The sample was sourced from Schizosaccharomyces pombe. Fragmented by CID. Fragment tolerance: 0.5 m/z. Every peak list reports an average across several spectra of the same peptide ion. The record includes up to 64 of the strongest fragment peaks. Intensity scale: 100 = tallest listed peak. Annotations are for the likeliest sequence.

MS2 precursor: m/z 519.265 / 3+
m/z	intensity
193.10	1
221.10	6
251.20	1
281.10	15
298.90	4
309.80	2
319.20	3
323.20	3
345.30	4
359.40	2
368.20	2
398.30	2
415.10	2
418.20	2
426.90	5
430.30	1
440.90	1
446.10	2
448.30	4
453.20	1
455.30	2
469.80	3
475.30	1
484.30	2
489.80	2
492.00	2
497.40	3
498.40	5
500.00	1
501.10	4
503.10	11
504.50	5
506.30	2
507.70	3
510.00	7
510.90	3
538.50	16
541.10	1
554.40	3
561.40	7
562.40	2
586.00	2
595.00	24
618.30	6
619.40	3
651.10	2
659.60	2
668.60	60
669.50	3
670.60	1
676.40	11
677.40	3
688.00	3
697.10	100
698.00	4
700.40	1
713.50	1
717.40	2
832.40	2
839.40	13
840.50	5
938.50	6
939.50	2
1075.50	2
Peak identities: [(221.10, "b2"), (281.10, "y5²⁺"), (309.80, "b5²⁺"), (319.20, "y3"), (368.20, "b3"), (448.30, "y4"), (469.80, "y8²⁺"), (498.40, "b8²⁺"), (538.50, "y9²⁺"), (561.40, "y5"), (562.40, "y5 13C"), (595.00, "y10²⁺"), (618.30, "b5"), (668.60, "y11²⁺"), (676.40, "y6"), (677.40, "y6 13C"), (697.10, "y12²⁺"), (717.40, "b6"), (839.40, "y7"), (840.50, "y7 13C"), (938.50, "y8"), (939.50, "y8 13C")]
Suggested sequence: YGFIHVYDLETAK - 0.99
Modified residues: none; Elemental formula: C74H106N16O21; Calculated monoisotopic mass: 1554.7718 Da; Backbone bonds with an ion: 10 of 12; Residues the ladder does not order: T11-K13